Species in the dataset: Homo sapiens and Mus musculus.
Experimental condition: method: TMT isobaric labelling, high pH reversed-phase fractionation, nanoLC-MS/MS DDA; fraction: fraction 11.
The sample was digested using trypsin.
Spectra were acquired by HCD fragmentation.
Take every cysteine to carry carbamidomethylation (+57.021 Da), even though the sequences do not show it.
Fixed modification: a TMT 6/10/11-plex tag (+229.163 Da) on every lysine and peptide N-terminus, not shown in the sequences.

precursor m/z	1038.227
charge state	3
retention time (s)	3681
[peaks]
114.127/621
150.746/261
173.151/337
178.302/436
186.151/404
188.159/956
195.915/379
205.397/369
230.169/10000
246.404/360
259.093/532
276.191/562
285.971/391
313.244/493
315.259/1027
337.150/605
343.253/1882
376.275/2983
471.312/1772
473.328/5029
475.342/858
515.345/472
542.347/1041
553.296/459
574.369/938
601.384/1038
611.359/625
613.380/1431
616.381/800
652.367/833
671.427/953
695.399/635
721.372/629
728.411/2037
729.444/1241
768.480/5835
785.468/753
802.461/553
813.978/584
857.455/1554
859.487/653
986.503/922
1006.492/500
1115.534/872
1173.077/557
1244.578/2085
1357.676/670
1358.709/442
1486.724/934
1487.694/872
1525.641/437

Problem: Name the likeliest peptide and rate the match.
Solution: LQAADEEEELEGPPSYKPPTPK (near certain, 99%)

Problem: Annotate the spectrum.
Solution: 230.169 cleaved tag, 259.093 int(EE), 315.259 a1, 343.253 b1, 376.275 y1, 471.312 b2, 473.328 y2, 542.347 b3, 574.369 y3, 613.380 b4, 671.427 y4, 728.411 b5, 768.480 y5, 785.468 y10^2+, 802.461 int(PPSYK), 813.978 y11^2+, 857.455 b6, 986.503 b7, 1115.534 b8, 1244.578 b9, 1357.676 b10, 1486.724 b11

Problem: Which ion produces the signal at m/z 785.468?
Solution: The m/z 785.468 peak is y10^2+, meaning the last 10 residues (PPSYKPPTPK), charge 2+.

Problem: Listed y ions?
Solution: y1, y2, y3, y4, y5, y10 and y11.

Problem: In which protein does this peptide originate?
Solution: Nectin-2 (Nectin2, P32507, Mus musculus), residues 382 to 403.

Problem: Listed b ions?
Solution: b1, b2, b3, b4, b5, b6, b7, b8, b9, b10 and b11.